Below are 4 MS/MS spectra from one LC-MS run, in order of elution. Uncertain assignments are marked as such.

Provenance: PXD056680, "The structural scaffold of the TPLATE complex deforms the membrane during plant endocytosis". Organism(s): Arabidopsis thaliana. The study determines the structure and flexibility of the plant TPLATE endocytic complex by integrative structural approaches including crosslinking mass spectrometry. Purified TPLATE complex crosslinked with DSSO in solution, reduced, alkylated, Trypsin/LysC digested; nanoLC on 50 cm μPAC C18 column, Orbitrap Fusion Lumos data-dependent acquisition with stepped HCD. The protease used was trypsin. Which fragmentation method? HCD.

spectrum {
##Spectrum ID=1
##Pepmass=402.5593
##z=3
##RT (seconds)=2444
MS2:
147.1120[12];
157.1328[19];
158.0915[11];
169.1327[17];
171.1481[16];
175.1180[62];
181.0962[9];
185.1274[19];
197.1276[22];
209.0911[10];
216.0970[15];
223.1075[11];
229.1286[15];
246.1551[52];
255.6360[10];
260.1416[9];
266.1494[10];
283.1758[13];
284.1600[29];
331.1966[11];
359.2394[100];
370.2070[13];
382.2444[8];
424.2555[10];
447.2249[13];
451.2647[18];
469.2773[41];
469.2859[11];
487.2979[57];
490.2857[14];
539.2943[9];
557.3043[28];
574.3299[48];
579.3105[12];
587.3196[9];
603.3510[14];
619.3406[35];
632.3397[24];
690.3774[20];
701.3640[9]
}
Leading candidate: [Carbamidomethyl]-KPVSYSQLAR, probability 60%; or K[Carbamidomethyl]PVSYSQLAR, probability 10%; or something else, probability 30%
Observed mass: 1204.656 Da
Identified fragments (best match): 359.2394 y3, 175.1180 y1, 487.2979 y4, 246.1551 y2, 574.3299 y5, 469.2773 b4, 284.1600 int. PVS, 557.3043 y5-NH3, 632.3397 b5, 197.1276 int. PV, 185.1274 int. LA, 157.1328 int. LA-CO, 451.2647 b4-H2O, 169.1327 int. PV-CO, 229.1286 y2-NH3, 216.0970 int. SQ, 447.2249 int. PVSY, 283.1758 b2, 158.0915 y1-NH3, 469.2859 y4-H2O, 266.1494 b2-NH3, 701.3640 b6-H2O, 382.2444 b3

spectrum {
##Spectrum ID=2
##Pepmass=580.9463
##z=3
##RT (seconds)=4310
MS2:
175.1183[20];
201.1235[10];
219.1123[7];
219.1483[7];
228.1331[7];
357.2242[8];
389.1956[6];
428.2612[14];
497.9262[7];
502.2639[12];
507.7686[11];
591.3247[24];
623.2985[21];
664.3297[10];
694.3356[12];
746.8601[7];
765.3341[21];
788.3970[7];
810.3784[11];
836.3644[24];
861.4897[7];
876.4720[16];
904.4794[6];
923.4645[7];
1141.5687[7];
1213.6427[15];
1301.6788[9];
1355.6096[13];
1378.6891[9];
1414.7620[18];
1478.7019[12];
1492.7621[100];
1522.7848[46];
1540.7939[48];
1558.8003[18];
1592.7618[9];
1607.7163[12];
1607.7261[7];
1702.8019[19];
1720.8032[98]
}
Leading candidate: FNFREPLASEEDGTK with an M+1 precursor, probability 80%; or something else, probability 20%
Observed mass: 1739.817 Da (M+1 peak)
Identified fragments: 836.3644 y8, 765.3341 y7, 876.4720 a7, 1478.7019 y13, 694.3356 b5, 1592.7618 y14, 904.4794 b7

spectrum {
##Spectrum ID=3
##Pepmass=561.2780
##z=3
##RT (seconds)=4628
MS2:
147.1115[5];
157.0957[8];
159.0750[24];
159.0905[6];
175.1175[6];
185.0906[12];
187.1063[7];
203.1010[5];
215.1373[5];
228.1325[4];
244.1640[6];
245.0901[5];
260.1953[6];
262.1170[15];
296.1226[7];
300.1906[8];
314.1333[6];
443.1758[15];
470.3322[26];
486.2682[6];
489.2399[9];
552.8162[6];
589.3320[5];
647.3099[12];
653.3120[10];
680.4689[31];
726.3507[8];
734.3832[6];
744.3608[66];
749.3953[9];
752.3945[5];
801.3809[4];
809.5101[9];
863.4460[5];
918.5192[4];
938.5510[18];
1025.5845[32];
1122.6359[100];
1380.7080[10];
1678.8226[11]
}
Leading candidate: unassigned
Observed mass: 1680.812 Da

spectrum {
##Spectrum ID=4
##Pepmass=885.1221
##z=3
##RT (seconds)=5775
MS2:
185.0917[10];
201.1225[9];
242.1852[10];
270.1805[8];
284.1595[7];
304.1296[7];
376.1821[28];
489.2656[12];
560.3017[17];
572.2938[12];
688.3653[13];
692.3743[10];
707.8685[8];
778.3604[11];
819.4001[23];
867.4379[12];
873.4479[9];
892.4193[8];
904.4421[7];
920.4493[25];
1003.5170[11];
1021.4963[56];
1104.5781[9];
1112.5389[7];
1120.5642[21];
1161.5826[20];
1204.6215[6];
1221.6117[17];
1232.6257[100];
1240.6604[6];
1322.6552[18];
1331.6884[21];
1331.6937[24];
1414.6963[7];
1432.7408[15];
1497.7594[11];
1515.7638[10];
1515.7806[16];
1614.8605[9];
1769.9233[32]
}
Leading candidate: SSFLTRPDVTGAVTTVTTMQAINDK, probability 99%
Modifications: none
Backbone bonds with an ion: 15 of 24
Observed mass: 2652.344 Da
Identified fragments: 1232.6257 b12, 1021.4963 y9, 376.1821 y3, 920.4493 y8, 1331.6937 b13, 819.4001 y7, 1120.5642 y10, 1161.5826 b11, 1322.6552 y12, 1221.6117 y11, 560.3017 y5, 1515.7806 b15-H2O, 1432.7408 b14, 688.3653 y6, 489.2656 y4, 572.2938 b11-H2O^2, 1003.5170 b9, 692.3743 b6, 201.1225 int. VT, 707.8685 b14-H2O^2, 904.4421 b8, 304.1296 b3-H2O, 1204.6215 a12